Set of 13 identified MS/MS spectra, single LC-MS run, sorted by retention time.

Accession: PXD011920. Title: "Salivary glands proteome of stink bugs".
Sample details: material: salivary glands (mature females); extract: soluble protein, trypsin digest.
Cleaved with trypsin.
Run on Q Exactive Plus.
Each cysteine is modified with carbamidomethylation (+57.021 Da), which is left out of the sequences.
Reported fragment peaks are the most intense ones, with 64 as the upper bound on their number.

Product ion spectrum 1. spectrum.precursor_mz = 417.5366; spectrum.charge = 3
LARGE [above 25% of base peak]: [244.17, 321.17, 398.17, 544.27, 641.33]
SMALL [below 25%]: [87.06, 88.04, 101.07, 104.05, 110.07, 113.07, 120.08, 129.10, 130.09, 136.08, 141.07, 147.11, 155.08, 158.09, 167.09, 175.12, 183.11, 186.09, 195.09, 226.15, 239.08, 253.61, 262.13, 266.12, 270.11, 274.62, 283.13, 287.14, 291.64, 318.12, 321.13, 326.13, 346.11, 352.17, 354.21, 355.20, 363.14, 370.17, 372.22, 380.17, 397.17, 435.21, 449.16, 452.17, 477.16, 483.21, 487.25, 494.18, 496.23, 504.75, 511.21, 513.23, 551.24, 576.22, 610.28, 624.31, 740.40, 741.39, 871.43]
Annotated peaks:
mz,ion
147.11,y1 +K
244.17,y2 +P
372.22,y3 +Q
487.25,y4 +D
544.27,y5 +G
641.33,y6 +P
321.17,y6++
740.40,y7 +V
871.43,y8 +M
504.75,y9++ +H
186.09,b2 +NA
380.17,b4 +GH
511.21,b5 +M
610.28,b6 +V
129.10,y1-H2O
130.09,y1-NH3
226.15,y2-H2O
354.21,y3-H2O
355.20,y3-NH3
496.23,y9-NH3++
363.14,b4-NH3
494.18,b5-NH3
87.06,a1
158.09,a2
352.17,a4
483.21,a5
155.08,internal PG
167.09,internal GH-CO
195.09,internal GH
266.12,internal AGH
270.11,internal PGD
326.13,internal GHM
397.17,internal AGHM
398.17,internal PGDQ
88.04,immonium D
101.07,immonium Q
104.05,immonium M
110.07,immonium H
Best hit: NAGHMVPGDQPK
Chance of being right: 0.99
PTMs: none
Error: +0.5 ppm
Explained intensity: 76%
Bonds covered: 10 of 11

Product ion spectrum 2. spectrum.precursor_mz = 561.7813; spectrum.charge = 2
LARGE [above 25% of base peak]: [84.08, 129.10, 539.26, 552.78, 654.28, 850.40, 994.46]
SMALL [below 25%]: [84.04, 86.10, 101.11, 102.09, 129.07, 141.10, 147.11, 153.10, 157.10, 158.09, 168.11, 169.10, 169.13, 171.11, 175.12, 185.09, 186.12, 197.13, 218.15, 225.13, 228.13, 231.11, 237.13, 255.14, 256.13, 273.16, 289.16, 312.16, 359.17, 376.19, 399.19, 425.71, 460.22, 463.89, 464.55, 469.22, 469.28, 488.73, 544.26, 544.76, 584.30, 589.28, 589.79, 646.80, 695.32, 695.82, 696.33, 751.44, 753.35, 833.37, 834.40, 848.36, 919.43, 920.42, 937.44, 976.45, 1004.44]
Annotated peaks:
mz,ion
175.12,y1 +R
289.16,y3 +GG
376.19,y4 +S
539.26,y5 +Y
654.28,y6 +D
753.35,y7 +V
850.40,y8 +P
425.71,y8++
937.44,y9 +S
469.22,y9++
994.46,y10 +G
186.12,b2 +KG
273.16,b3 +S
469.28,b5 +PV
584.30,b6 +D
834.40,b8 +YS
158.09,y1-NH3
359.17,y4-NH3
833.37,y8-NH3
919.43,y9-H2O
920.42,y9-NH3
460.22,y9-H2O++
976.45,y10-H2O
488.73,y10-H2O++
168.11,b2-H2O
169.10,b2-NH3
255.14,b3-H2O
256.13,b3-NH3
101.11,a1
552.78,precursor-H2O++
157.10,internal SP-CO
169.13,internal PV-CO
185.09,internal SP
197.13,internal PV
312.16,internal PVD
399.19,internal SPVD
84.08,immonium K-NH3
Best hit: KGSPVDYSGGR
Chance of being right: 0.99
PTMs: none
Error: +1.3 ppm
Explained intensity: 79%
Bonds covered: 9 of 10

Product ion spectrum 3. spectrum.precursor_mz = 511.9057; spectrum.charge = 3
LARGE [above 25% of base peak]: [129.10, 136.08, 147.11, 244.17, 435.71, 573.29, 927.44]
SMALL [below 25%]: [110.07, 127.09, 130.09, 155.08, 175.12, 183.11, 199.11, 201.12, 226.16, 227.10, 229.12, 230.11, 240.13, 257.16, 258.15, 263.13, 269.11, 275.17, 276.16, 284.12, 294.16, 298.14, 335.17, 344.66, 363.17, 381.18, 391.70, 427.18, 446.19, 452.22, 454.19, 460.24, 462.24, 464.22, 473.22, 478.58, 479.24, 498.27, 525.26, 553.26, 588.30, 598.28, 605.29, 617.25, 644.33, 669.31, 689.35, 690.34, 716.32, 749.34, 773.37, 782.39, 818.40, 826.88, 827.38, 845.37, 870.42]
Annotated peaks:
mz,ion
147.11,y1 +K
244.17,y2 +P
460.24,y4 +TD
588.30,y5 +Q
689.35,y6 +T
818.40,y7 +E
294.16,b3 +VGH
454.19,b4 +C
553.26,b5 +V
716.32,b6 +Y
845.37,b7 +E
130.09,y1-NH3
226.16,y2-H2O
129.10,a2
525.26,a5
446.19,internal TQTD
110.07,immonium H
136.08,immonium Y
Best hit: VGHCVYETQTDPK
Chance of being right: 0.99
PTMs: only the fixed ones
Error: +1.5 ppm
Explained intensity: 40%
Bonds covered: 9 of 12

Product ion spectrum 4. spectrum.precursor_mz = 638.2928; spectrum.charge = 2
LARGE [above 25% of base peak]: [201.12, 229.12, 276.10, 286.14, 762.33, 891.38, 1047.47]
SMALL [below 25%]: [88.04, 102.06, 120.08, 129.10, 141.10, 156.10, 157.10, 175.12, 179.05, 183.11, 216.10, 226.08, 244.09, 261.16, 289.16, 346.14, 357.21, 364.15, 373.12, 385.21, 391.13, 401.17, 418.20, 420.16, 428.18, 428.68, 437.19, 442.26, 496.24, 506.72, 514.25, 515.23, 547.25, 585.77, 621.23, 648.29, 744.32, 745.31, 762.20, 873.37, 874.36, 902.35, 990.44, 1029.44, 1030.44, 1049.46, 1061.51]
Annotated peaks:
mz,ion
175.12,y1 +R
289.16,y2 +N
418.20,y3 +E
547.25,y4 +E
648.29,y5 +T
762.33,y6 +N
891.38,y7 +E
990.44,y8 +V
1047.47,y9 +G
229.12,b2 +DI
286.14,b3 +G
385.21,b4 +V
514.25,b5 +E
744.32,y6-H2O
745.31,y6-NH3
873.37,y7-H2O
874.36,y7-NH3
437.19,y7-H2O++
1030.44,y9-NH3
515.23,y9-H2O++
496.24,b5-H2O
88.04,a1
201.12,a2
357.21,a4
129.10,internal GV-CO
157.10,internal GV
216.10,internal NT
226.08,internal EN-H2O
244.09,internal EN
102.06,immonium E
Best hit: DIGVENTEENR
Chance of being right: 0.99
PTMs: none
Error: -2.2 ppm
Explained intensity: 78%
Bonds covered: 9 of 10

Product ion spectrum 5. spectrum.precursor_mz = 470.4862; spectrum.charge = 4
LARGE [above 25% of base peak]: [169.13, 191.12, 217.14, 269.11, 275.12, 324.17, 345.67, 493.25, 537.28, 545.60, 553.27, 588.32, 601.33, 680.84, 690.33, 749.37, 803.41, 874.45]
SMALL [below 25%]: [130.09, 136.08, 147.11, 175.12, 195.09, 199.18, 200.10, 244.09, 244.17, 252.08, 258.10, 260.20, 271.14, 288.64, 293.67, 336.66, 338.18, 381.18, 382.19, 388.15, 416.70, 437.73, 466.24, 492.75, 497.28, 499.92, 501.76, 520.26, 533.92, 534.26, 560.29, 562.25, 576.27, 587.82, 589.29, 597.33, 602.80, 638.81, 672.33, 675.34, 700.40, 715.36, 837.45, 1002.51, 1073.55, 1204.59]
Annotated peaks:
mz,ion
175.12,y1 +R
466.24,y3 +QY
553.27,y4 +S
690.33,y5 +H
345.67,y5++
803.41,y6 +L
874.45,y7 +A
437.73,y7++
1002.51,y8 +Q
501.76,y8++
1073.55,y9 +A
537.28,y9++
1204.59,y10 +M
602.80,y10++
680.84,y12++ +GV
749.37,y13++ +H
499.92,y13+++
545.60,y14+++ +H
589.29,y15+++ +M
382.19,b3 +LMH
576.27,b5 +HG
288.64,b5++
675.34,b6 +V
336.66,y5-H2O++
492.75,y8-H2O++
493.25,y8-NH3++
217.14,a2
195.09,internal HG
200.10,internal AQ
269.11,internal MH
271.14,internal AQA
275.12,internal HH
136.08,immonium Y
Best hit: LMHHGVMAQALHSQYR
Chance of being right: 0.99
PTMs: none
Error: +0.8 ppm
Explained intensity: 62%
Bonds covered: 14 of 15

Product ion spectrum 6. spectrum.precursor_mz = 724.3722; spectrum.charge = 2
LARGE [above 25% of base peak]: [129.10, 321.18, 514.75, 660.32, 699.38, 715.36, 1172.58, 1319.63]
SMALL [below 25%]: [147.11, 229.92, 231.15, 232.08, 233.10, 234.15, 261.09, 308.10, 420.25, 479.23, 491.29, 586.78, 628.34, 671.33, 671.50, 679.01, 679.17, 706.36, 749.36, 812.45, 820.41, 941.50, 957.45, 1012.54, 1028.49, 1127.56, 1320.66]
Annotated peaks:
mz,ion
147.11,y1 +K
234.15,y2 +S
321.18,y3 +S
420.25,y4 +V
491.29,y5 +A
628.34,y6 +H
699.38,y7 +A
812.45,y8 +I
941.50,y9 +E
1012.54,y10 +A
1172.58,y11 +C
586.78,y11++
1319.63,y12 +F
660.32,y12++
749.36,b6
820.41,b7 +A
957.45,b8 +H
479.23,b8++
1028.49,b9 +A
514.75,b9++
1127.56,b10 +V
129.10,y1-H2O
715.36,precursor-H2O++
232.08,internal CA
Best hit: KFCAEIAHAVSSK
Chance of being right: 0.99
PTMs: only the fixed ones
Error: +0.6 ppm
Explained intensity: 83%
Bonds covered: 12 of 12

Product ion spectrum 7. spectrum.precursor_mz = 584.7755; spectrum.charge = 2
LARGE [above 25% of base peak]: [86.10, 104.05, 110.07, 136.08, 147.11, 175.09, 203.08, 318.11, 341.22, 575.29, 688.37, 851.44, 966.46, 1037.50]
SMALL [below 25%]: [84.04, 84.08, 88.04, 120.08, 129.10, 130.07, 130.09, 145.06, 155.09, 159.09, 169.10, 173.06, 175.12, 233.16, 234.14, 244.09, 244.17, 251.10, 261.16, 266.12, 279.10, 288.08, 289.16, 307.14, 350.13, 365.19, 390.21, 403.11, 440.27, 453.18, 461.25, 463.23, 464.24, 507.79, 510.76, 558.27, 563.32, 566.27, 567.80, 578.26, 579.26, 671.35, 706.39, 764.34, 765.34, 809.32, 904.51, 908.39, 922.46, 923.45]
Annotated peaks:
mz,ion
175.12,y1 +R
289.16,y2 +N
390.21,y3 +T
461.25,y4 +A
575.29,y5 +N
688.37,y6 +L
851.44,y7 +Y
966.46,y8 +D
1037.50,y9 +A
203.08,b2 +MA
318.11,b3 +D
558.27,y5-NH3
671.35,y6-NH3
175.09,a2
251.10,internal DY-CO
279.10,internal DY
350.13,internal ADY
86.10,immonium L/I
88.04,immonium D
104.05,immonium M
136.08,immonium Y
Best hit: MADYLNATNR
Chance of being right: 0.99
PTMs: none
Error: +1.9 ppm
Explained intensity: 58%
Bonds covered: 9 of 9

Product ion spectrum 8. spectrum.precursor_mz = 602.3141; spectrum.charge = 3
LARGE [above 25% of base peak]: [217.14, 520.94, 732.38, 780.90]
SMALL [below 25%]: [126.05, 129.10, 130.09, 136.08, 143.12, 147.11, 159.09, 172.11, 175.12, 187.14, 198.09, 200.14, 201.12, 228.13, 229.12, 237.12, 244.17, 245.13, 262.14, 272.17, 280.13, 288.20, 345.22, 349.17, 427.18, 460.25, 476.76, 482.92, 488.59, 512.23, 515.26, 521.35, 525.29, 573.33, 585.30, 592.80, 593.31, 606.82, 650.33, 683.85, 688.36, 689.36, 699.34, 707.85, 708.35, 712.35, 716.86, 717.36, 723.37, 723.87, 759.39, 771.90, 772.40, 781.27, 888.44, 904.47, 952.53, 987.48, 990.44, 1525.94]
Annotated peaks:
mz,ion
147.11,y1 +K
262.14,y2 +D
349.17,y3 +S
512.23,y4 +Y
712.35,y6 +TV
683.85,y12++
732.38,y13++ +P
488.59,y13+++
780.90,y14++ +P
520.94,y14+++
245.13,b2 +MI
772.40,b14++
129.10,y1-H2O
130.09,y1-NH3
723.37,y13-H2O++
723.87,y13-NH3++
771.90,y14-H2O++
217.14,a2
200.14,internal QV-CO
201.12,internal VT
228.13,internal QV
688.36,internal PQVTVY
136.08,immonium Y
Best hit: MIPPSSRPQVTVYSDK
Chance of being right: 0.99
PTMs: none
Error: +0.9 ppm
Explained intensity: 73%
Bonds covered: 8 of 15

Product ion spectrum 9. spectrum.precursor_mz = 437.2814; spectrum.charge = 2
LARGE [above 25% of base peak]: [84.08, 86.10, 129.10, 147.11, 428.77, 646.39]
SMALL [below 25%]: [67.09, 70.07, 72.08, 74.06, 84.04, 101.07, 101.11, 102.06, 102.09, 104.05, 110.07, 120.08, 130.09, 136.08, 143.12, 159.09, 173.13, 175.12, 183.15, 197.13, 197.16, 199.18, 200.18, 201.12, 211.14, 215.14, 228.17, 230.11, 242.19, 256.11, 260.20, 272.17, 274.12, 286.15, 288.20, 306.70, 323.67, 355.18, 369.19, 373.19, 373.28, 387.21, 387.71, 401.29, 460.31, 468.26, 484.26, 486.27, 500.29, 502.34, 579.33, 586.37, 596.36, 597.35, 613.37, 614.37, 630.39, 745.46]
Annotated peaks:
mz,ion
147.11,y1 +K
260.20,y2 +I
373.28,y3 +I
460.31,y4 +S
646.39,y5 +W
745.46,y6 +V
228.17,b2 +KV
614.37,b5 +WSI
129.10,y1-H2O
130.09,y1-NH3
242.19,y2-H2O
211.14,b2-NH3
484.26,b4-NH3
596.36,b5-H2O
597.35,b5-NH3
101.11,a1
200.18,a2
586.37,a5
428.77,precursor-NH3++
173.13,internal SI-CO
201.12,internal SI
256.11,internal WS-H2O
274.12,internal WS
286.15,internal VW
355.18,internal VWS-H2O
373.19,internal VWS
486.27,internal VWSI
500.29,internal WSII
72.08,immonium V
84.08,immonium K-NH3
86.10,immonium L/I
159.09,immonium W
Best hit: KVWSIIK
Chance of being right: 0.99
PTMs: none
Error: -0.1 ppm
Explained intensity: 78%
Bonds covered: 6 of 6

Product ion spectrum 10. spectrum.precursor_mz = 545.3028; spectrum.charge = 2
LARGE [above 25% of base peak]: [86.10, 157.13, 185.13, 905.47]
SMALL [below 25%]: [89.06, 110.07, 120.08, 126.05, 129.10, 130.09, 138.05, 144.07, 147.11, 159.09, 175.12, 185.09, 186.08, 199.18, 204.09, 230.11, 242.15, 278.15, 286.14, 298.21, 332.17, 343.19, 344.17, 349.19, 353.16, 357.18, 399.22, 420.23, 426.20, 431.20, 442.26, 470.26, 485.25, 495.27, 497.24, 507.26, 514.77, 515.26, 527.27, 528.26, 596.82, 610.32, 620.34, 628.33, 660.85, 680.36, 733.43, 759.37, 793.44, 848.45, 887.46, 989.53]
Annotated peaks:
mz,ion
147.11,y1 +K
278.15,y2 +M
349.19,y3 +A
420.23,y4 +A
507.26,y5 +S
620.34,y6 +I
733.43,y7 +L
848.45,y8 +D
905.47,y9 +G
185.13,b2 +AI
242.15,b3 +G
357.18,b4 +D
470.26,b5 +L
129.10,y1-H2O
130.09,y1-NH3
332.17,y3-NH3
887.46,y9-H2O
157.13,a2
442.26,a5
230.11,internal SAA
286.14,internal IGD
343.19,internal ISAA
399.22,internal IGDL
86.10,immonium L/I
Best hit: AIGDLISAAMK
Chance of being right: 0.99
PTMs: none
Error: +1.0 ppm
Explained intensity: 79%
Bonds covered: 9 of 10

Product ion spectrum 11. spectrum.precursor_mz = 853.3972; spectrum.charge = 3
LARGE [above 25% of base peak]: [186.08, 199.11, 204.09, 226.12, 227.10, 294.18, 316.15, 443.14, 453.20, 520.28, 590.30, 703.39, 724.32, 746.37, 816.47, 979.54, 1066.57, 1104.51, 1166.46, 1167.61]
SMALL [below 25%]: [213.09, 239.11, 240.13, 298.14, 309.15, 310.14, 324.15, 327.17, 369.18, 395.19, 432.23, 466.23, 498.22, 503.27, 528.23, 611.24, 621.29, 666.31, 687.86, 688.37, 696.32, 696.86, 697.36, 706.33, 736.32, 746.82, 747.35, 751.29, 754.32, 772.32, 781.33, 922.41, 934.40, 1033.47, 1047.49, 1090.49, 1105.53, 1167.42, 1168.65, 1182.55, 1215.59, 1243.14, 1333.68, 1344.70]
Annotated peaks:
mz,ion
432.23,y3 +WAR
503.27,y4 +A
590.30,y5 +S
703.39,y6 +I
816.47,y7 +L
979.54,y8 +Y
1066.57,y9 +S
1167.61,y10 +T
696.86,y12++ +PQ
239.11,b2 +TH
611.24,b6
724.32,b7 +L
1166.46,b11
746.82,b14++ +PQT
687.86,y12-H2O++
204.09,b4-H2O++
781.33,b15-H2O++
309.15,internal PQT-H2O
327.17,internal PQT
443.14,internal PDDD
688.37,y12-H2O++ isotope
697.36,y12++ isotope
Best hit: THGEGELPDDDPQTSYLISAWAR
Chance of being right: 0.99
PTMs: none
Error: -0.9 ppm
Explained intensity: 45%
Bonds covered: 12 of 22

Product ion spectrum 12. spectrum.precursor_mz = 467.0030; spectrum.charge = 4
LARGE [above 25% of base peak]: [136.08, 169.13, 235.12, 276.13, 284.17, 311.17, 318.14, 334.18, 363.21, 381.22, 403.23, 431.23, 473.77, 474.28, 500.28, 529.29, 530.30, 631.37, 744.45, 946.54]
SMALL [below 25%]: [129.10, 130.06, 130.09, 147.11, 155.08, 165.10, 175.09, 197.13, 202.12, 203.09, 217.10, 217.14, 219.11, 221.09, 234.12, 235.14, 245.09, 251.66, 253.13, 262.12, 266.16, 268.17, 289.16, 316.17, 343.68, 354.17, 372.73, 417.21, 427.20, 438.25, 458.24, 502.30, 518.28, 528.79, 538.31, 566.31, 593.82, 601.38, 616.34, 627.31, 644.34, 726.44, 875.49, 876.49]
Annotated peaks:
mz,ion
147.11,y1 +K
284.17,y2 +H
381.22,y3 +P
518.28,y4 +H
631.37,y5 +I
744.45,y6 +L
372.73,y6++
875.49,y7 +M
438.25,y7++
946.54,y8 +A
473.77,y8++
221.09,b2 +YG
334.18,b3 +L
431.23,b4 +P
530.30,b5 +V
644.34,b6 +N
129.10,y1-H2O
130.09,y1-NH3
266.16,y2-H2O
363.21,y3-H2O
500.28,y4-H2O
529.29,y9-NH3++
203.09,b2-H2O
316.17,b3-H2O
627.31,b6-NH3
403.23,a4
502.30,a5
169.13,internal PV-CO
197.13,internal PV
234.12,internal NF-CO
235.12,internal HP
262.12,internal NF
268.17,internal GLP
276.13,internal FQ
311.17,internal PVN
458.24,internal PVNF
136.08,immonium Y
Best hit: YGLPVNFQAMLIHPHK
Chance of being right: 0.99
PTMs: none
Error: +0.6 ppm
Explained intensity: 79%
Bonds covered: 13 of 15

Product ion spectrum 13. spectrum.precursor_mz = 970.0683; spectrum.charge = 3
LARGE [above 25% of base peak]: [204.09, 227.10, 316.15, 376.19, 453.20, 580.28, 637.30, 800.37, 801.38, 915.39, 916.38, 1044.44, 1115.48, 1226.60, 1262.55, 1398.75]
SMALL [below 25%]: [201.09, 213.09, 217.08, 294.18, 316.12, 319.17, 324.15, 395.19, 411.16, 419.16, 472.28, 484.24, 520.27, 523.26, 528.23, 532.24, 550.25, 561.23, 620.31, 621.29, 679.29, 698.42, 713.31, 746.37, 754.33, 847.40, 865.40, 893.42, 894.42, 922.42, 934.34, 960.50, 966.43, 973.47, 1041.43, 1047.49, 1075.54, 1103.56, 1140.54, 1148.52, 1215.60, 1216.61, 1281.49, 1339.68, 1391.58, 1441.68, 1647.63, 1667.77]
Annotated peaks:
mz,ion
319.17,y3 +SGR
376.19,y4 +G
523.26,y5 +F
580.28,y6 +G
637.30,y7 +G
800.37,y8 +Y
915.39,y9 +D
1044.44,y10 +E
1115.48,y11 +A
1262.55,y12 +F
1391.58,y13 +E
550.25,b5
713.31,b6 +Y
419.16,b4-H2O
532.24,b5-H2O
316.12,internal AED
561.23,internal PSNFD
Best hit: GYSELYDPSNFDEEFAEDYGGFGSGR
Chance of being right: 0.99
PTMs: none
Error: +1.6 ppm
Explained intensity: 37%
Bonds covered: 13 of 25